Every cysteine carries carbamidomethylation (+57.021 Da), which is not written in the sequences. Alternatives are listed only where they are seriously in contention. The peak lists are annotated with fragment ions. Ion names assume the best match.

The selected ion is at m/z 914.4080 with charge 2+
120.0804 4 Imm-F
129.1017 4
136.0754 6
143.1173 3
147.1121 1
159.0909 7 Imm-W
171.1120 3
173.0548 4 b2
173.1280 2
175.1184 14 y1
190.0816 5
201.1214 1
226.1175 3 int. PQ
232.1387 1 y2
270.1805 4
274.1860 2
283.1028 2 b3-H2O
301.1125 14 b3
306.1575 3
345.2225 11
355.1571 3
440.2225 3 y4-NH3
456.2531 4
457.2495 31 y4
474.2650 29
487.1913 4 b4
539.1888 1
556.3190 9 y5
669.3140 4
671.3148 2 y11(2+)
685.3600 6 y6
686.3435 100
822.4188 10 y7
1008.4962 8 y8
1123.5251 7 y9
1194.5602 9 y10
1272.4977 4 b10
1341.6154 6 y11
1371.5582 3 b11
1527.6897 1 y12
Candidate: DGQWFADWHEVPQGR
Reliability: almost certain
Mods: none; Elemental formula: C83H110N24O24; Calculated monoisotopic mass: 1826.8125 Da; Cleavages seen: 12 of 14; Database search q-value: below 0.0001; Residues whose order the peaks leave open: D1-G2, P12-Q13

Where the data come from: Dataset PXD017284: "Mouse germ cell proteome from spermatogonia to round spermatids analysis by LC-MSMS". The sample derives from Mus musculus. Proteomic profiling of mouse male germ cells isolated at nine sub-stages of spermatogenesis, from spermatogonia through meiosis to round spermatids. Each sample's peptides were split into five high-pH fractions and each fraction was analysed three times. Recorded for this sample: material: male germ cells; fraction: fraction 1. Peptides were produced with trypsin as the protease. Instrument: Q Exactive HF; fragmentation: HCD.